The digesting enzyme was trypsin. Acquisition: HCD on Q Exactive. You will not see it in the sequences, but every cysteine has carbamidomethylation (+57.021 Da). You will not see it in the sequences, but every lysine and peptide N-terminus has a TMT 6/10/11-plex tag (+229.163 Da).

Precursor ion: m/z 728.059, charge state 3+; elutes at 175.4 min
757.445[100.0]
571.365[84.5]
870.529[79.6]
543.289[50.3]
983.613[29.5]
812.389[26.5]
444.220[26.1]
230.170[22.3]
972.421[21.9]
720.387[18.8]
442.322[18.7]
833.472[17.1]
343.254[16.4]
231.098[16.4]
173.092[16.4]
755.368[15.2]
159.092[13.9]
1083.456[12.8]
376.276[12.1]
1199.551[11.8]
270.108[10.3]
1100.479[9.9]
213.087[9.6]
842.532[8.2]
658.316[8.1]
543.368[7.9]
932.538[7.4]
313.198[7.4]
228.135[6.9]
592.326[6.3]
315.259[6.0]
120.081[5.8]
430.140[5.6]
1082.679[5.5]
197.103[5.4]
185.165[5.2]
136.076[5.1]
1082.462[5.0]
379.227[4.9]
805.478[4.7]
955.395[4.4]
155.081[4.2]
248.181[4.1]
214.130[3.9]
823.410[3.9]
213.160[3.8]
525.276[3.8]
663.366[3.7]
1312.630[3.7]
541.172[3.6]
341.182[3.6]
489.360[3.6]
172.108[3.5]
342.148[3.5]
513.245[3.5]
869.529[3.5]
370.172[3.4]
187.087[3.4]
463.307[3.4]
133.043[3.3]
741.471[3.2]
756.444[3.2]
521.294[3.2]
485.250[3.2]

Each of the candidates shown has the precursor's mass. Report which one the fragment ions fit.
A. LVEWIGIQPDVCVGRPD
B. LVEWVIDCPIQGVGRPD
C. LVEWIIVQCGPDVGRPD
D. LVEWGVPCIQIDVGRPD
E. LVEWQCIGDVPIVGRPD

C
Looking at matched b and y ions, we get 9 for A, 7 for B, 17 for C, 8 for D and 7 for E.

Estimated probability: 99%
Annotation: 757.445 b4, 571.365 b3, 870.529 b5, 543.289 y5, 983.613 b6, 812.389 y8, 444.220 y4, 230.170 cleaved tag, 972.421 y9, 442.322 b2, 343.254 b1, 231.098 y2, 755.368 y7, 159.092 W immonium, 1083.456 y10-17, 1199.551 y11, 270.108 internal GPD, 1100.479 y10, 213.087 y2-18, 842.532 a5, 658.316 y6, 543.368 a3, 313.198 internal VGR, 228.135 internal VQ, 315.259 a1, 430.140 internal CGPD, 1082.679 b7, 185.165 internal IV-28, 1082.462 y10-18, 955.395 y9-17, 155.081 internal GP, 214.130 internal GR, 213.160 internal IV, 525.276 y5-18, 1312.630 y12, 370.172 y3-17, 133.043 C(cam) immonium